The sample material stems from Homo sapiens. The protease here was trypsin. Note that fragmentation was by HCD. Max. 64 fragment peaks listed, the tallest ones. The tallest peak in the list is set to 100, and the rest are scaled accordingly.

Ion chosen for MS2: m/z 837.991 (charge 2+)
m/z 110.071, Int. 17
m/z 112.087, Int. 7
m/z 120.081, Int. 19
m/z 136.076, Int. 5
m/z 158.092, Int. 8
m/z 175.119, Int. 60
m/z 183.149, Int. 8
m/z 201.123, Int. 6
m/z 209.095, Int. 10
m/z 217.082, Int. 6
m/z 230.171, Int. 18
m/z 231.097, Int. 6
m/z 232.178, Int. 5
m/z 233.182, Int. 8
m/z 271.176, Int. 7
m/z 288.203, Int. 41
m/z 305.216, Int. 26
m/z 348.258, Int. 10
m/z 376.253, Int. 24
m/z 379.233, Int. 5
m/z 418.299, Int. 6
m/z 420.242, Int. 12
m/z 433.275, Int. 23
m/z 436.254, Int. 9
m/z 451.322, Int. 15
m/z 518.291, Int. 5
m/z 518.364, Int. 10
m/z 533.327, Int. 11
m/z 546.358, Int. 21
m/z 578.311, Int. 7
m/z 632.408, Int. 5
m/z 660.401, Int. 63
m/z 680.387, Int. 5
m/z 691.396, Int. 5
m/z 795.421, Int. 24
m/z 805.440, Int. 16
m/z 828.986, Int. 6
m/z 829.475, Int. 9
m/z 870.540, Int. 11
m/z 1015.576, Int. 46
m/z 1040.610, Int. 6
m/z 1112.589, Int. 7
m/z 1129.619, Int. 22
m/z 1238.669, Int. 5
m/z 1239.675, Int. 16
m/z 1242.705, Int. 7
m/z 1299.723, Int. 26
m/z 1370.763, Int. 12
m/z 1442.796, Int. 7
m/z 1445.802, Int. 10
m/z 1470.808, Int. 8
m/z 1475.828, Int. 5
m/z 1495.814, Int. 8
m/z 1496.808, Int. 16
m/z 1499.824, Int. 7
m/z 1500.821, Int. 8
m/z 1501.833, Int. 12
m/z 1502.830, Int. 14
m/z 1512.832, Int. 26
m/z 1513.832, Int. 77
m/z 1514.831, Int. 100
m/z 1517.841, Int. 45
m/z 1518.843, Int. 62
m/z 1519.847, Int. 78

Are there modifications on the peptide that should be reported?
Yes, record a TMTpro tag on the N-terminus.

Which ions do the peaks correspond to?
Imm-R-17 112.087, y(1)-17 158.092, y(1) 175.119, y(2)-17 271.176, y(2) 288.203, whole tag 305.216, a(1) 348.258, b(1) 376.253, b(2) 433.275, y(4) 518.291, a(3) 518.364, b(3) 546.358, a(4) 632.408, b(4) 660.401, y(7) 805.440, p-18^2 828.986, p-17^2 829.475, b(6) 870.540, y(9) 1015.576, b(8)-18 1040.610, y(10)-17 1112.589, y(10) 1129.619, y(11) 1242.705, y(12) 1299.723, b(11)-17 1370.763

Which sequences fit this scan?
{"(+304.21)-AGLNPISTVTELR": "99%"}

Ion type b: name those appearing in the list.
b1, b2, b3, b4 and b6.

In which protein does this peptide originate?
T-complex protein 1 subunit delta (CCT4, P50991), residues 469 to 481.